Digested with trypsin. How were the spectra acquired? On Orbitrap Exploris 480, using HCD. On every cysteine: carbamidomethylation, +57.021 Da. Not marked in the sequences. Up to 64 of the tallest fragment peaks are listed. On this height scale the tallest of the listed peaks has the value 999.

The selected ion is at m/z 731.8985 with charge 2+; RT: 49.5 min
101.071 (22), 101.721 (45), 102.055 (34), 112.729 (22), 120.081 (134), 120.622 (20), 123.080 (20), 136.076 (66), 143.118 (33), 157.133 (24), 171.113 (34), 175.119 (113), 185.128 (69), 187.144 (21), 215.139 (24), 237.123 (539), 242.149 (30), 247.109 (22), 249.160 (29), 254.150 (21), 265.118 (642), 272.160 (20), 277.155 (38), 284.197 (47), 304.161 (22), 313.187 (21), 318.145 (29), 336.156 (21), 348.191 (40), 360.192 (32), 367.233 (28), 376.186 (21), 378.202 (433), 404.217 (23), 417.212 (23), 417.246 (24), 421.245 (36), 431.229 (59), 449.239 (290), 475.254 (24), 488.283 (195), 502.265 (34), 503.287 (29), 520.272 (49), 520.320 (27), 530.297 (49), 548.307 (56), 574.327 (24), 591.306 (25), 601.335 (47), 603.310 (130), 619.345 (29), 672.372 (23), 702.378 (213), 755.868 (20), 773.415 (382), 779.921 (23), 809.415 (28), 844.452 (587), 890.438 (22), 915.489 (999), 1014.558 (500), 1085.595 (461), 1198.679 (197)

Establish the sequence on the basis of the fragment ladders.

The precursor appears at m/z 731.8985 with charge 2+; its neutral mass is 1461.782 Da.

Reading the y ions from the C-terminus, with water plus a proton (19.018) as the start:
y1 175.119: +156.101 = R
y2 304.161: +129.042 = E
y3 417.246: +113.085 = L/I
y4 488.283: +71.037 = A
y5 603.310: +115.027 = D
y6 702.378: +99.068 = V
y7 773.415: +71.037 = A
y8 844.452: +71.037 = A
y9 915.489: +71.037 = A
y10 1014.558: +99.069 = V
y11 1085.595: +71.037 = A
y12 1198.679: +113.084 = L/I
Intact peptide (MH+) less the final y ion: 264.11 = possibly T + Y (order not shown)

With a proton (1.007) as the starting point, the b ladder from the N-terminus reads:
b2 265.118: +264.111 = possibly T + Y (order not shown)
b3 378.202: +113.084 = L/I
b4 449.239: +71.037 = A
b5 548.307: +99.068 = V
b6 619.345: +71.038 = A

Together the steps give [gap 264.111]LAVAAAVDALER, with each open stretch written as its mass. L stands for leucine or isoleucine, which have the same mass.

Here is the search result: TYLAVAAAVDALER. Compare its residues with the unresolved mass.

- TY: calculated 264.111, observed 264.111
The peptide's calculated mass is 1461.783 Da.

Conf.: 99%
Annotation:
102.055,immonium E
136.076,immonium Y
143.118,AV-CO internal
157.133,LA-CO internal
171.113,AV internal
175.119,y1
185.128,LA internal
237.123,a2
242.149,AVA internal
247.109,b2-H2O
249.160,YL-CO internal
265.118,b2
277.155,YL internal
284.197,LAV internal
304.161,y2
313.187,AVAA internal
348.191,YLA internal
360.192,b3-H2O
378.202,b3
417.246,y3
421.245,a4
431.229,b4-H2O
449.239,b4
488.283,y4
530.297,b5-H2O
548.307,b5
601.335,b6-H2O
603.310,y5
619.345,b6
672.372,b7-H2O
702.378,y6
773.415,y7
844.452,y8
915.489,y9
1014.558,y10
1085.595,y11
1198.679,y12